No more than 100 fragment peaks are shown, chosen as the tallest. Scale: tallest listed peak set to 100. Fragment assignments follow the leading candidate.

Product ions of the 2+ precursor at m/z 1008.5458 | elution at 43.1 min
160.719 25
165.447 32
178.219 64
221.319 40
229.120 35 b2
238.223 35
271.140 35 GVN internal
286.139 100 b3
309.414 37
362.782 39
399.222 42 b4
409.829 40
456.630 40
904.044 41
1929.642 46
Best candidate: DLGLLIVDEEQKFGVNVK (tentative, 60%)

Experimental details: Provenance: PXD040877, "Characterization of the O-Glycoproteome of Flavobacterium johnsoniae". Sample source (organism): Flavobacterium johnsoniae UW101. The sample: strain: UW101; material: soluble fraction; extract: SDS-PAGE gel bands, trypsin digest. The digest was prepared with trypsin. These spectra were measured on Orbitrap Fusion Lumos.